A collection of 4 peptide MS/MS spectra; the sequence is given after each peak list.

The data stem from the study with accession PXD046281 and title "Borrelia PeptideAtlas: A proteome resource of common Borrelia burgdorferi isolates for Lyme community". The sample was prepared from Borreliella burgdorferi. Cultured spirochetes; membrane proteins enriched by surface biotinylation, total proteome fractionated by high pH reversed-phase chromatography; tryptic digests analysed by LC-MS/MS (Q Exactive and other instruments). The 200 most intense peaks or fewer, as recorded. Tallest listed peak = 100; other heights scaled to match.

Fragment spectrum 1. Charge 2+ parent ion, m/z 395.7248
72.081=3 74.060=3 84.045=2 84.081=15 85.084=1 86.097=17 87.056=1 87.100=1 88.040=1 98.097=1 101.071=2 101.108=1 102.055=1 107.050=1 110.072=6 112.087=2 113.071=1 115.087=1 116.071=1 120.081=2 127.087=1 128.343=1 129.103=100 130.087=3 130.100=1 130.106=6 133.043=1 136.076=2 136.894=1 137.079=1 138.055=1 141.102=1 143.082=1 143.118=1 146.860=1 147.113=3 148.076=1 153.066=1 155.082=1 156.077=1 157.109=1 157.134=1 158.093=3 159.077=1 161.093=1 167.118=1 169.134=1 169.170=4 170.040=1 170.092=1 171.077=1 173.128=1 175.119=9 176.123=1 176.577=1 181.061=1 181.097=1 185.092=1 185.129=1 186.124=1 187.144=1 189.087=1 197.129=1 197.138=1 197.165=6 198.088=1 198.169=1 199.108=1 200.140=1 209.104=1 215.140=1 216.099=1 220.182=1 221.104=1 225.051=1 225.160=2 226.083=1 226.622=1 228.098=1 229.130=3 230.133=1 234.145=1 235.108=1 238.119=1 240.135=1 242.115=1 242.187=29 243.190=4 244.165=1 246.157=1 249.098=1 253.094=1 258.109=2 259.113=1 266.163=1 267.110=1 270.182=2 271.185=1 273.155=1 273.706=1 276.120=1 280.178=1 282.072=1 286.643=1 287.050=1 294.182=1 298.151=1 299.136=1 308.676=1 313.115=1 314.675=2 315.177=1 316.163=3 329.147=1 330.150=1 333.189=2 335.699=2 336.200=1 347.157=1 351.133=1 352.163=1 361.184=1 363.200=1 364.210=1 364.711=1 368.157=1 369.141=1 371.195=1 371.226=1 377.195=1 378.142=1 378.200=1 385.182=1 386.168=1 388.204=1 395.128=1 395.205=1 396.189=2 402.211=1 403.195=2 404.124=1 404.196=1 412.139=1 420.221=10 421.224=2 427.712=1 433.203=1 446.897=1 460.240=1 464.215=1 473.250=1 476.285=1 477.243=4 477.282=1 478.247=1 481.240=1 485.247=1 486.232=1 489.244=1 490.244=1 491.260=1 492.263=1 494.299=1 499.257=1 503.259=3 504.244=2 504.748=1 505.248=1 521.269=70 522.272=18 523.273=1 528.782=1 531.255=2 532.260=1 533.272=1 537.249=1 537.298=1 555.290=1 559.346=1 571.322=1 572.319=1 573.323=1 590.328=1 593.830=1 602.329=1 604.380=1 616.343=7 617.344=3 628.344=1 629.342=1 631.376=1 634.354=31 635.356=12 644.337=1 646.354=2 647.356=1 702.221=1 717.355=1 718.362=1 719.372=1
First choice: [+42.0106]-LLSTGTR picked at isotope +1, probability 0.85; or another sequence or form, probability 0.15
Fragment assignments: y1+ 175.119, y3+ 333.189, y5+ 521.269, y6+ 634.354, y1-H2O+ 157.109, y1-NH3+ 158.093, y3-H2O+ 315.177, y3-NH3+ 316.163, y4-NH3++ 209.104, y5-H2O+ 503.259, y5-NH3+ 504.244, y6-H2O+ 616.343, y6-H2O++ 308.676, internal STGT 347.157, imm(T) 74.060, imm(L/I) 86.097, imm(R-NH3) 112.087, imm(L/I) 13C 87.100, y1+ 13C 176.123, y5-NH3+ 13C 505.248, y5+ 13C 522.272, y5+ 13C2 523.273, y6-H2O+ 13C 617.344, y6+ 13C 635.356

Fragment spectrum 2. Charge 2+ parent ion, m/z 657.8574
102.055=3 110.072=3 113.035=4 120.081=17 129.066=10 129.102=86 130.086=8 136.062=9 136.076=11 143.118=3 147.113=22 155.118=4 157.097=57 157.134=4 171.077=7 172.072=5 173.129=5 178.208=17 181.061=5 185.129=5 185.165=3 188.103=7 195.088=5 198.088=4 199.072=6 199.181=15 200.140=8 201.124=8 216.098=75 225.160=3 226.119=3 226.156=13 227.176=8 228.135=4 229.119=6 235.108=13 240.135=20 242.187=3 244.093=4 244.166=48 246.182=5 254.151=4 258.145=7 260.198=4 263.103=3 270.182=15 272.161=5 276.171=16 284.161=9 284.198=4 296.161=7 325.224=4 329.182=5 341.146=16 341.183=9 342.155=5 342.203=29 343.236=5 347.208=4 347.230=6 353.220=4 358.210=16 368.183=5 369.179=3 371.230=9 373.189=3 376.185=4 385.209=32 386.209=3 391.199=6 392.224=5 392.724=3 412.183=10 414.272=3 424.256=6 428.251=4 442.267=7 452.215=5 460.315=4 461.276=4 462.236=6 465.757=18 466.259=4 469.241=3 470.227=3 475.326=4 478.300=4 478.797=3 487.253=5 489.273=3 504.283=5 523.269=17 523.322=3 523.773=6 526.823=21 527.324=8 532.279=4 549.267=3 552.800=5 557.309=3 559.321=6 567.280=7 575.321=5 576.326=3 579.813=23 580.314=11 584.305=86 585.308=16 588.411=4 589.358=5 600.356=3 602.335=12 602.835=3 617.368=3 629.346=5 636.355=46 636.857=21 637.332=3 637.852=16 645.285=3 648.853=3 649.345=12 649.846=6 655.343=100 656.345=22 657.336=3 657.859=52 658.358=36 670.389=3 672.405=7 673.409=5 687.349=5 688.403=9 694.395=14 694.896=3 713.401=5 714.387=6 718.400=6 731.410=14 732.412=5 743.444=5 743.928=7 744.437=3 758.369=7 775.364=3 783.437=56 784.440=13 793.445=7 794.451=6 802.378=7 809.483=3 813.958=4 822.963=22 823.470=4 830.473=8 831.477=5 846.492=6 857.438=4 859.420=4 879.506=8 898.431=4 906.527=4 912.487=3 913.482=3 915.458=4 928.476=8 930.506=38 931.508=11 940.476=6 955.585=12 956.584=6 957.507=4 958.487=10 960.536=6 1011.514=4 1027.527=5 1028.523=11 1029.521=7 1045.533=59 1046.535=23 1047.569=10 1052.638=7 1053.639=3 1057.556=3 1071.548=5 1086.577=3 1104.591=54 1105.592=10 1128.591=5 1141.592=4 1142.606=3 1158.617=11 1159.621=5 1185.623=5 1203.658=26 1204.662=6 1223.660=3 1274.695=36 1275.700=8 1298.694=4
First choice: [+42.0106]-LLDFKAPENPK picked at isotope +1, probability 0.99
Fragment assignments: y1+ 147.113, y2+ 244.166, y3+ 358.210, y4+ 487.253, y5+ 584.305, y6+ 655.343, y7+ 783.437, y7++ 392.224, y8+ 930.506, y8++ 465.757, y9+ 1045.533, y9++ 523.269, y10+ 1158.617, y10++ 579.813, y1-H2O+ 129.102, y1-NH3+ 130.086, y2-H2O+ 226.156, y3-NH3+ 341.183, y4-H2O+ 469.241, y4-NH3+ 470.227, y5-NH3+ 567.280, y6-H2O+ 637.332, y8-H2O+ 912.487, y8-NH3+ 913.482, y9-H2O+ 1027.527, y10-NH3+ 1141.592, p-NH3++ 648.853, internal PEN 341.146, internal FKA 347.208, internal LDF 376.185, internal DFK 391.199, internal APEN 412.183, internal DFKA 462.236, internal LDFK 504.283, imm(E) 102.055, imm(F) 120.081, internal PEN 13C 342.155, y7++ 13C 392.724, y8++ 13C 466.259, y9++ 13C 523.773, y10++ 13C 580.314, y5+ 13C 585.308, p-NH3++ 13C 649.345, p-NH3++ 13C2 649.846, y6+ 13C 656.345, y7+ 13C 784.440, y8+ 13C 931.508, y9-H2O+ 13C 1028.523, y9-H2O+ 13C2 1029.521, y9+ 13C 1046.535, y10-NH3+ 13C 1142.606, y10+ 13C 1159.621

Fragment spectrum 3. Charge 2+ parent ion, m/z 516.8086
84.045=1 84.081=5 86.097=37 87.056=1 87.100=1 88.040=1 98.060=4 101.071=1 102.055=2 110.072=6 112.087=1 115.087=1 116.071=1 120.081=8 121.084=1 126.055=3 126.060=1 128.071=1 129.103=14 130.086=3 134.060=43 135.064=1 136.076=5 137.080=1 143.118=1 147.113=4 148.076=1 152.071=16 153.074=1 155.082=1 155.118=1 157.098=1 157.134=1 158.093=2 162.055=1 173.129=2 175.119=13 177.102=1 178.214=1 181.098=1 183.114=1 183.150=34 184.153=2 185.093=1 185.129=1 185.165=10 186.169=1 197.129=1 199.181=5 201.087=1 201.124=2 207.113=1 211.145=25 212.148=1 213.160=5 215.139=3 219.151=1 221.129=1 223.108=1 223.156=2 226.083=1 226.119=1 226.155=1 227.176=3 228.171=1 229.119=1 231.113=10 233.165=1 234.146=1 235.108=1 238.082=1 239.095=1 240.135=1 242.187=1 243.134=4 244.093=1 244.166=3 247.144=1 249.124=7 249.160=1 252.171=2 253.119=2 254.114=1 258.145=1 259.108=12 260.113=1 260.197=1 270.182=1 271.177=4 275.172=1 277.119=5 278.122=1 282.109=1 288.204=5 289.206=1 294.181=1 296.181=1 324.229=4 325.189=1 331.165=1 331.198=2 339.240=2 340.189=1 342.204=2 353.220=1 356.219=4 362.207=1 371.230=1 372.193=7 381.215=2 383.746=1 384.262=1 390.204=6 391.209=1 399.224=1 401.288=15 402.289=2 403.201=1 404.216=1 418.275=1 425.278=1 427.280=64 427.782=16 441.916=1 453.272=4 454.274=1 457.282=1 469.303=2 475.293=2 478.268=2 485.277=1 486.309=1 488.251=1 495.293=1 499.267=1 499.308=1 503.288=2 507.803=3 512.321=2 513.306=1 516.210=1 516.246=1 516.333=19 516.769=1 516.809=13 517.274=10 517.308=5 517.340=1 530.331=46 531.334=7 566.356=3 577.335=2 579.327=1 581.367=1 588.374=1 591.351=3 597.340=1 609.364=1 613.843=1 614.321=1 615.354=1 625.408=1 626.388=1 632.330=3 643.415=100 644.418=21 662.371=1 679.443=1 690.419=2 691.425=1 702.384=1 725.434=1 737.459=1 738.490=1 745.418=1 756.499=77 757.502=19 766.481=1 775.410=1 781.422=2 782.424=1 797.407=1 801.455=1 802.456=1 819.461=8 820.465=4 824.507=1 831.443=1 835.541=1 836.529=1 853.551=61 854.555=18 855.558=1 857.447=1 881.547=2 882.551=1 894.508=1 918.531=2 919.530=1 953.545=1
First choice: [+42.0106]-SFIIELIR, probability 0.99
Fragment assignments: y1+ 175.119, y2+ 288.204, y3+ 401.288, y4+ 530.331, y5+ 643.415, y6+ 756.499, b2+ 277.119, b3+ 390.204, b4+ 503.288, b5+ 632.330, b6+ 745.418, y1-NH3+ 158.093, y2-NH3+ 271.177, y3-NH3+ 384.262, y4-H2O+ 512.321, y4-NH3+ 513.306, y5-H2O+ 625.408, y5-NH3+ 626.388, y6-H2O+ 738.490, b2-H2O+ 259.108, b3-H2O+ 372.193, b4-H2O+ 485.277, b5-H2O+ 614.321, a1+ 102.055, a2+ 249.124, a3+ 362.207, a4+ 475.293, p-H2O++ 507.803, p++ 516.809, internal II-CO 199.181, internal IE-CO 215.139, internal II 227.176, internal IE 243.134, internal IIE 356.219, internal IIEL 469.303, imm(E-H2O) 84.045, imm(L/I) 86.097, imm(R-NH3) 112.087, imm(F) 120.081, imm(L/I) 13C 87.100, imm(F) 13C 121.084, b2-H2O+ 13C 260.113, b2+ 13C 278.122, y2+ 13C 289.206, b3+ 13C 391.209, y3+ 13C 402.289, p++ 13C 517.308, y4+ 13C 531.334, y5+ 13C 644.418, y6+ 13C 757.502

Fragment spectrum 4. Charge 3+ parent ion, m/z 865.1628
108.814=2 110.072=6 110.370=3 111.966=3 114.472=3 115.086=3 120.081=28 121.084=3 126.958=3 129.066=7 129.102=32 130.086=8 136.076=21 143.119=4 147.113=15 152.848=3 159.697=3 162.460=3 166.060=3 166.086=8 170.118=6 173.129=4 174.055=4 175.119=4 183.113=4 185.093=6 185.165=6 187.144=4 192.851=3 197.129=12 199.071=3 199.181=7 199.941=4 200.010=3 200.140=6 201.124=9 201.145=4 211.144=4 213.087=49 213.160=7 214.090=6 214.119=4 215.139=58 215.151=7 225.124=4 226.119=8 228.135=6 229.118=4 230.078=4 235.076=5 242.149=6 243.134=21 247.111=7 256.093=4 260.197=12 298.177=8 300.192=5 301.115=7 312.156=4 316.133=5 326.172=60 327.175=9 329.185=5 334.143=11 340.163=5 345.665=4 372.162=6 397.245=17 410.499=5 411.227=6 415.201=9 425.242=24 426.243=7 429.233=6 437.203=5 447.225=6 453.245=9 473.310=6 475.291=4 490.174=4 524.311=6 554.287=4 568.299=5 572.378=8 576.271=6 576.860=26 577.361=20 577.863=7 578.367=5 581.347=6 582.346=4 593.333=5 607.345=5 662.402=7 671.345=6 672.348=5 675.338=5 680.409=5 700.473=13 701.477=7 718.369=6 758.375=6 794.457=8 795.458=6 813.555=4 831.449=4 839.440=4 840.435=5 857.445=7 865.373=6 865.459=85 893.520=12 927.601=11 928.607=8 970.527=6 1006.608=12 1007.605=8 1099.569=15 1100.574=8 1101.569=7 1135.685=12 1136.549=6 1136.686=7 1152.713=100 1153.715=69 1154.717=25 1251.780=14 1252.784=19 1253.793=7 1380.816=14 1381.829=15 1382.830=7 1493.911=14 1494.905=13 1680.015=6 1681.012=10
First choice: EIPDLVVM[+15.9949]SVLEVPQNIKVNVLK picked at isotope +1, probability 0.99
Fragment assignments: y1+ 147.113, y2+ 260.197, y4+ 473.310, y5+ 572.378, y6+ 700.473, y7+ 813.555, y8+ 927.601, y10+ 1152.713, y10++ 576.860, y11+ 1251.780, y12+ 1380.816, y13+ 1493.911, y15+ 1680.015, b2+ 243.134, b5+ 568.299, b10+ 1099.569, y1-H2O+ 129.102, y1-NH3+ 130.086, y10-NH3+ 1135.685, b2-H2O+ 225.124, b4-H2O+ 437.203, a2+ 215.139, internal SVL 300.192, internal VM[+15.9949]S-H2O 316.133, internal IPD 326.172, internal VM[+15.9949]S 334.143, internal PQN 340.163, internal PDLV 425.242, internal SVLE 429.233, internal M[+15.9949]SVL 447.225, internal PQNI 453.245, internal PDLVV 524.311, internal PQNIK 581.347, internal PDLVVM[+15.9949] 671.345, internal PQNIKV 680.409, internal IPD 13C 327.175, internal PDLV 13C 426.243, y10++ 13C 577.361, y10++ 13C2 577.863, y10++ 13C3 578.367, internal PQNIK 13C 582.346, internal PDLVVM[+15.9949] 13C 672.348, y6+ 13C 701.477, y8+ 13C 928.607, b10+ 13C 1100.574, b10+ 13C2 1101.569, y10-NH3+ 13C 1136.686, y10+ 13C 1153.715, y10+ 13C2 1154.717, y11+ 13C 1252.784, y11+ 13C2 1253.793, y12+ 13C 1381.829, y12+ 13C2 1382.830, y13+ 13C 1494.905, y15+ 13C 1681.012